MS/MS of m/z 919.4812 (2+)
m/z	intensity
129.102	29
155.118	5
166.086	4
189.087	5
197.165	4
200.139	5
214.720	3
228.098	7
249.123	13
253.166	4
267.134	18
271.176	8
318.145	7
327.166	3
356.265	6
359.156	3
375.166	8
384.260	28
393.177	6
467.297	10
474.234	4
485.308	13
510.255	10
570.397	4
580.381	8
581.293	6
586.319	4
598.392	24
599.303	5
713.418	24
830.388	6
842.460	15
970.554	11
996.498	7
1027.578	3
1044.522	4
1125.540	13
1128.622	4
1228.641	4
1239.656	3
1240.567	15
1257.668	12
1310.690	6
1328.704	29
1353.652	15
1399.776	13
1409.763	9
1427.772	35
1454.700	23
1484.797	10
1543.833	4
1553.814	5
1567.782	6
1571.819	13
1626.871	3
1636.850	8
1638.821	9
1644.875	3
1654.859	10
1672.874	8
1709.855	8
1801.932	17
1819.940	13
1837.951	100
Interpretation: KAALTIDEKGTEAVGSTF
Match confidence: 99%
Modified residues: none | Formula: C80H132N20O29 | Calculated monoisotopic mass: 1836.9469 Da | Matched intensity: 81% | Bonds covered: 17 of 17 | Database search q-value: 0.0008 | Organism: Bos taurus | Precursor neutral mass: 1836.948 Da | Residues the ladder does not order: none
Fragment annotation:
y1 166.086
int(ST) 189.087
b2 200.139
y2-H2O 249.123
b3-H2O 253.166
y2 267.134
b3 271.176
a4 356.265
int(GTEA) 359.156
b4 384.260
y4-H2O 393.177
b5-H2O 467.297
b5 485.308
y5 510.255
a6 570.397
b6-H2O 580.381
y6 581.293
b6 598.392
b7 713.418
b8 842.460
b9 970.554
y10 996.498
b10 1027.578
y11 1125.540
b11 1128.622
b12-H2O 1239.656
y12 1240.567
b12 1257.668
b13-H2O 1310.690
b13 1328.704
y13 1353.652
a14 1399.776
b14-H2O 1409.763
b14 1427.772
y14 1454.700
b15 1484.797
a16 1543.833
b16-H2O 1553.814
y15 1567.782
b16 1571.819
y16 1638.821
a17 1644.875
b17-H2O 1654.859
b17 1672.874
y17 1709.855
precursor 1837.951

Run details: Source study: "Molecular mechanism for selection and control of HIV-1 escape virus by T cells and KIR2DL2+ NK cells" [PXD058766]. Organisms in this study: Homo sapiens and Human immunodeficiency virus 1. Recorded for this sample: strain: CD4.221-C*12:02; material: B lymphoblastoid cells; treatment: HIV-1 NL4-3 PolV472A infection; genotype: virus Pol V472A mutant; time: 3 days post infection; extract: HLA class I peptides (W6/32 immunoprecipitation); fraction: odd fraction pool. Proteolytic digestion was not part of the sample preparation. Instrument: Q Exactive HF.